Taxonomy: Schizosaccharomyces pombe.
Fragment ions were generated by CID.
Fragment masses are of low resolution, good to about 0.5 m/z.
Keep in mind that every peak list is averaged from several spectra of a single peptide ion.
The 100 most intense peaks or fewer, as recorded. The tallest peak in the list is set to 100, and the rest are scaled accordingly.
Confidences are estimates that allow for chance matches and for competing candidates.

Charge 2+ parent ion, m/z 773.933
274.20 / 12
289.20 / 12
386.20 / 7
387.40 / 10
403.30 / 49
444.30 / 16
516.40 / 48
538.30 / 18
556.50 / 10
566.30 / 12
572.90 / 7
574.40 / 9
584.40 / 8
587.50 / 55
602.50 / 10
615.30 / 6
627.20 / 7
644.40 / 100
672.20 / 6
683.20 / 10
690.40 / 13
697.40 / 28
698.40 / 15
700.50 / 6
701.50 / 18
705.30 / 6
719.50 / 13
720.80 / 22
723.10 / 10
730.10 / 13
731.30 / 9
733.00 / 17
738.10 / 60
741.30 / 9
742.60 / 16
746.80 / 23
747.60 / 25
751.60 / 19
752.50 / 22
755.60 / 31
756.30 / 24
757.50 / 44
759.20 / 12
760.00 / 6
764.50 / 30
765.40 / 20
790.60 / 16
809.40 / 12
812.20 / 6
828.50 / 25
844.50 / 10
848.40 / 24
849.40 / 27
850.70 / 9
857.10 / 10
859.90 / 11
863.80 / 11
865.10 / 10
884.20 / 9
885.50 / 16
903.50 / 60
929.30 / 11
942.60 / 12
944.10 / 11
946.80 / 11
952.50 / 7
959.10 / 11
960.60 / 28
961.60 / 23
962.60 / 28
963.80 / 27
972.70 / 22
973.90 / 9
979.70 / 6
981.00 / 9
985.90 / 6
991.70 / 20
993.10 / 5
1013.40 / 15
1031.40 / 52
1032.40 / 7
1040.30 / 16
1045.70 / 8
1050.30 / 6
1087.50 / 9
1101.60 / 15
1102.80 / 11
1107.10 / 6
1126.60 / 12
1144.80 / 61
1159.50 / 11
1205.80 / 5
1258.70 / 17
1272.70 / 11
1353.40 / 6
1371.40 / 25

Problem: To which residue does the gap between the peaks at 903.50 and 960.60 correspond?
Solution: A difference of 57.10 is observed; it matches glycine (G), residue mass 57.02.

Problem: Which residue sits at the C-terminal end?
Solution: Arginine [R].

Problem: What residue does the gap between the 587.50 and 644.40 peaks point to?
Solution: The difference is 56.90, which corresponds to glycine (G), residue mass 57.02.

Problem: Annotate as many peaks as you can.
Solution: y2 289.20; y3-NH3 386.20; y3 403.30; y4 516.40; b5-H2O 538.30; b5 556.50; y5 587.50; y6 644.40; b6-H2O 701.50; b6 719.50; y7 757.50; parent-H2O(2+) 764.50; b7 790.60; y8 828.50; b8-H2O 885.50; b8 903.50; b9-H2O 942.60; b9 960.60; y9 991.70; b11 1144.80; b12 1258.70

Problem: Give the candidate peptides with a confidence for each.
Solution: SLELLYALGALNNR
Probability: 99%

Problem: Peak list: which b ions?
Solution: b5, b6, b7, b8, b9, b11 and b12.

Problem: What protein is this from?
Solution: Pre-mRNA-splicing factor ATP-dependent RNA helicase-like protein cdc28 (cdc28, Q10752), residues 811 to 824.